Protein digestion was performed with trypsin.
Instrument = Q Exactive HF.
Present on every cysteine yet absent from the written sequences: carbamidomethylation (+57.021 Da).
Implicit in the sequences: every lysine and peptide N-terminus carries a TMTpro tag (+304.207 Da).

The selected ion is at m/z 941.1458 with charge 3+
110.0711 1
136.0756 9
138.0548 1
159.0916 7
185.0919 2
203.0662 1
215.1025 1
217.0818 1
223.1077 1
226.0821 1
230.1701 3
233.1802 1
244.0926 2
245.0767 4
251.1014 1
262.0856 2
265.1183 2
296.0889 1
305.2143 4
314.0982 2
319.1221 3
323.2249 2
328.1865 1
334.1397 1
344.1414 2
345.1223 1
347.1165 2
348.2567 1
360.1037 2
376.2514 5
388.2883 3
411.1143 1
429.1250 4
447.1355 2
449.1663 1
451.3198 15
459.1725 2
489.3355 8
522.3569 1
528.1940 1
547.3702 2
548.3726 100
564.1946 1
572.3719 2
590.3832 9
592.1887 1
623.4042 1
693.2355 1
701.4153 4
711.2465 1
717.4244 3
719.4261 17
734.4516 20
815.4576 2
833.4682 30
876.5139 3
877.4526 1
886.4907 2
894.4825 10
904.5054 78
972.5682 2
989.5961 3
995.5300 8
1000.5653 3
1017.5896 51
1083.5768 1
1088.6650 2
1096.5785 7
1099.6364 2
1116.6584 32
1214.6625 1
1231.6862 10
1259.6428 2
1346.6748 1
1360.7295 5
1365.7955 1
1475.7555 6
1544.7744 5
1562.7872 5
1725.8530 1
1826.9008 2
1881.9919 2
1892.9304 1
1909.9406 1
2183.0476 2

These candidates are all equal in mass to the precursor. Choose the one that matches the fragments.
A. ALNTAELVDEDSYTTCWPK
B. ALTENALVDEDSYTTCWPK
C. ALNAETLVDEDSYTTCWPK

Option B, ALTENALVDEDSYTTCWPK. b and y ion matches: 19 for A, 22 for B and 19 for C.

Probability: 99%
Fragment annotation:
mz,ion
548.3726,y2
904.5054,b6
1017.5896,b7
1116.6584,b8
833.4682,b5
734.4516,y3
719.4261,b4
451.3198,y1
1231.6862,b9
894.4825,y4
590.3832,b3
136.0756,imm Y
995.5300,y5
489.3355,b2
1096.5785,y6
159.0916,imm W
1475.7555,b11
376.2514,b1
1544.7744,b12-H2O
1562.7872,b12
1360.7295,b10
245.0767,internal DE
701.4153,b4-H2O
305.2143,intact tag
319.1221,internal CW-CO
1000.5653,b7-NH3
876.5139,a6
717.4244,y3-NH3
989.5961,a7
447.1355,internal DEDS
262.0856,internal TC
360.1037,internal DED
459.1725,internal VDED
572.3719,b3-H2O
815.4576,b5-H2O
1099.6364,b8-NH3
347.1165,internal CW
1259.6428,y7
265.1183,internal YT
886.4907,b6-H2O
244.0926,internal EN
1826.9008,b14
1088.6650,a8
215.1025,internal VD
251.1014,internal SY
1214.6625,b9-NH3
217.0818,internal DE-CO
348.2567,a1
1346.6748,y8
328.1865,internal LVD
223.1077,internal SY-CO
203.0662,internal DS
226.0821,internal EN-H2O
1909.9406,b15-H2O
1725.8530,b13
877.4526,y4-NH3